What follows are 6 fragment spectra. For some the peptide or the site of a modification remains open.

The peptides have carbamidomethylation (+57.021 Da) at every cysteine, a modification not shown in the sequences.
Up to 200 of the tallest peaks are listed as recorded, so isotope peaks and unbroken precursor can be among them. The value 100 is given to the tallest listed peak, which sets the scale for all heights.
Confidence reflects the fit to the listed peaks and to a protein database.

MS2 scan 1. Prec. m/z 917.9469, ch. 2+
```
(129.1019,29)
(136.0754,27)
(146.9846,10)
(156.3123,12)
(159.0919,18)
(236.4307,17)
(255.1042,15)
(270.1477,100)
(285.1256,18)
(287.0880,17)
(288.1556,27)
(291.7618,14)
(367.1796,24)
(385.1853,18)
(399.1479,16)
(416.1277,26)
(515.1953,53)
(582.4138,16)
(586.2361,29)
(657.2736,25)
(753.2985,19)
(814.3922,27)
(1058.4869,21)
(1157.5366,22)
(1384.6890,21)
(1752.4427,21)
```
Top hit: SSLYGGLVEDGEKPTWP
How sure: strong, 90%
Elemental formula: C83H123N19O28
Calculated mass: 1833.8785 Da
Matched intensity: 39%
Order not fixed by the main ion series: S1-L3, G5-L7, E9-P17
Peak annotations:
136.08  imm(Y)
159.09  imm(W)
270.15  b3-H2O
288.16  b3
385.19  y3-H2O
1058.49  y9
1157.54  y10
1384.69  y13

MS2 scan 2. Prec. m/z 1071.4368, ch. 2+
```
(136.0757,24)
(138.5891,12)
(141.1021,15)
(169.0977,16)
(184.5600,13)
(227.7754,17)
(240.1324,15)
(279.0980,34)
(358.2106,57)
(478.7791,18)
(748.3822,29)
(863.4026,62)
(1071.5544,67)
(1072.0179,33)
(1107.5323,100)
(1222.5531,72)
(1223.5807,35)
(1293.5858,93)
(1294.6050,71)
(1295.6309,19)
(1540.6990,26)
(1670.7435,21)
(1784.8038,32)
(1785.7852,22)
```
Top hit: YDMEYM[Oxidation]ADMLDNTNLMR
How sure: weak, 60%
Not ruled out: YDM[Oxidation]EYMADMLDNTNLMR (very weak, 25%)
Peak annotations (first sequence):
136.08  imm(Y)
279.10  b2
748.38  y6
863.40  y7
1107.53  y9
1222.55  y10
1293.59  y11

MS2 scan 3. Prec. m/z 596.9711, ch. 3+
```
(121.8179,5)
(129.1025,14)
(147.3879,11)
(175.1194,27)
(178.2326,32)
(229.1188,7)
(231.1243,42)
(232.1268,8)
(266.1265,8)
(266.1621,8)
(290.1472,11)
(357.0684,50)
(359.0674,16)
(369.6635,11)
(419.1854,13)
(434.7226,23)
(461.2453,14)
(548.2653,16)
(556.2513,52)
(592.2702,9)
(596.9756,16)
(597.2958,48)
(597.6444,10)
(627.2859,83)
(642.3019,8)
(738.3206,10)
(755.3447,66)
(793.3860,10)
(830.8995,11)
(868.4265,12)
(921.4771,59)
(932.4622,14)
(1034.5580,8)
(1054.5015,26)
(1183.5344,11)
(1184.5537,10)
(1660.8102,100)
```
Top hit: KHQLVEADIQAHEDR
How sure: very strong, 99%
Elemental formula: C75H121N25O26
Calculated mass: 1787.8915 Da
Matched intensity: 66%
Order not fixed by the main ion series: Q3-V5, A7-D8
Peak annotations:
175.12  y1
229.12  internal VE
266.13  internal HQ
266.16  b2
290.15  y2
369.66  y6-NH3 2+
419.19  y3
434.72  y7 2+
461.25  b8 2+
556.25  y4
592.27  y10 2+
596.98  precursor 3+
627.29  y5
738.32  y6-NH3
755.34  y6
830.90  y14 2+
868.43  y7
921.48  b8
1034.56  b9
1054.50  y9
1183.53  y10
1660.81  y14

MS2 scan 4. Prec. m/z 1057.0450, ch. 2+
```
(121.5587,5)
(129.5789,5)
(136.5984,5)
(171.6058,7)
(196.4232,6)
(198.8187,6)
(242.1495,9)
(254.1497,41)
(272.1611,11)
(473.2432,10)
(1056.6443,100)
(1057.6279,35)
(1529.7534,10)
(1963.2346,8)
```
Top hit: ASLLQAETTNEQLQIYYK
How sure: weak, 60%
Peak annotations:
242.15  internal LQ
254.15  b3-H2O
272.16  b3
473.24  y3
1529.75  y12

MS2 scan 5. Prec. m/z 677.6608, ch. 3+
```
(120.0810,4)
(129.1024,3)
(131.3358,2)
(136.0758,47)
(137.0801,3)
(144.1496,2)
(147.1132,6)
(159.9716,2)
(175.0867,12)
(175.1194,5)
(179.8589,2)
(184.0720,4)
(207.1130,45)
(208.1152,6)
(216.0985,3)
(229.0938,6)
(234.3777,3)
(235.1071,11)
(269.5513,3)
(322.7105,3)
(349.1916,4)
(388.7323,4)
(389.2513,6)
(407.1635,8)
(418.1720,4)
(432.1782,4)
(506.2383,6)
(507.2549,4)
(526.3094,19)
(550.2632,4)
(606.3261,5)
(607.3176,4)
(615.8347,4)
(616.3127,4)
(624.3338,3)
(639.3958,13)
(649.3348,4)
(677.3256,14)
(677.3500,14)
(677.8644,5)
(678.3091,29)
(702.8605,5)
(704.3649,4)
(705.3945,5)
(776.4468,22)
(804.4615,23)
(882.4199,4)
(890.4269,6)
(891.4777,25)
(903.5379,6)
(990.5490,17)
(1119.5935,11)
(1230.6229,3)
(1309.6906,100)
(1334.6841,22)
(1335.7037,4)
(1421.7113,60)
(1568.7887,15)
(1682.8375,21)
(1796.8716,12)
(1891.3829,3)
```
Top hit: AYNNFSSQEVDHLHTLR
How sure: very strong, 99%
Elemental formula: C88H131N27O29
Calculated mass: 2029.9606 Da
Matched intensity: 55%
Order not fixed by the main ion series: A1-Y2, T15-L16
Peak annotations:
120.08  imm(F)
136.08  imm(Y)
137.08  imm(Y) M+1
175.12  y1
207.11  a2
208.12  a2 M+1
216.10  internal SQ
229.09  internal NN
235.11  b2
388.73  y6 2+
389.25  y3
526.31  y4
624.33  y10 2+
639.40  y5
776.45  y6
890.43  y15-NH3 2+
891.48  y7
990.55  y8
1119.59  y9
1230.62  y10-NH3
1334.68  y11
1421.71  y12
1568.79  y13
1682.84  y14
1796.87  y15

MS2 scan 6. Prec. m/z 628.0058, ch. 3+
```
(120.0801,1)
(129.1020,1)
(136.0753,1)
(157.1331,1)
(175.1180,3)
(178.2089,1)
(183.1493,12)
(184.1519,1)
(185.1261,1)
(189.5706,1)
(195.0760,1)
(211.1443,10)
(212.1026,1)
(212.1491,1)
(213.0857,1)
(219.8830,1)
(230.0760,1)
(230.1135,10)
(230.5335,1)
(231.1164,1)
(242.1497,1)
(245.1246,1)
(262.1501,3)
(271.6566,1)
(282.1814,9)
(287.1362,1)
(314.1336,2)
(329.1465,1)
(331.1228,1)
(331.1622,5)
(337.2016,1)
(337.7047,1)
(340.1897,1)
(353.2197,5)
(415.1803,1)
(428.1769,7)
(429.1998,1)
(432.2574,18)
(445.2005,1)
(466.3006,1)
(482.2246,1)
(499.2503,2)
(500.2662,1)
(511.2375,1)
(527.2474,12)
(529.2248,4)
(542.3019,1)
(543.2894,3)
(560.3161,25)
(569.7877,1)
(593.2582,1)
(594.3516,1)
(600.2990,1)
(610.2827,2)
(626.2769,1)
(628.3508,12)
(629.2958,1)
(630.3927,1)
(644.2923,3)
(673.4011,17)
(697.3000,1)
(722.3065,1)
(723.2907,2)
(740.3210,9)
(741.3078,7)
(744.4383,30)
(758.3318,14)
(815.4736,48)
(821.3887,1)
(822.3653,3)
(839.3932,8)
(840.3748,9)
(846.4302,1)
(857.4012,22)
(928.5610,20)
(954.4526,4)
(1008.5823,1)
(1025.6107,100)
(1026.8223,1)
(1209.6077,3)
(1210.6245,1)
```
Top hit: TQTPTDNVPLAAIQGISR
How sure: very strong, 99%
Elemental formula: C80H136N24O28
Calculated mass: 1880.9956 Da
Matched intensity: 90%
Order not fixed by the main ion series: T1-Q2, P4-D6, G15-I16
Peak annotations:
175.12  y1
183.15  internal PL-CO
184.15  internal PL-CO M+1
211.14  internal PL
212.10  b2-H2O
212.15  internal PL M+1
213.09  b2-NH3
230.08  internal DN
230.11  b2
231.12  b2 M+1
242.15  internal IQ
245.12  y2-NH3
262.15  y2
271.66  y5-H2O 2+
282.18  internal PLA
314.13  b3-NH3
329.15  internal DNV
331.12  internal TDN
331.16  b3
337.20  y6 2+
353.22  internal PLAA
415.18  internal TPTD
428.18  internal PTDN
432.26  y4
466.30  internal PLAAI
527.25  internal PTDNV
542.30  y5-H2O
543.29  y5-NH3
560.32  y5
626.28  b6-H2O
644.29  b6
673.40  y6
740.32  b7-H2O
741.31  b7-NH3
744.44  y7
758.33  b7
815.47  y8
839.39  b8-H2O
840.37  b8-NH3
857.40  b8
928.56  y9
954.45  b9
1008.58  y10-NH3
1025.61  y10
1209.61  b12

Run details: Species in the dataset: Spodoptera frugiperda and Trichoplusia ni. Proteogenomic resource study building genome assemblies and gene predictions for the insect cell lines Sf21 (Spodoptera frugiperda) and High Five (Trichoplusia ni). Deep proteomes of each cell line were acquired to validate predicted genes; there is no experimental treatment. Protease: trypsin. Fragments with a clear isotope pattern were recalculated as singly charged ions.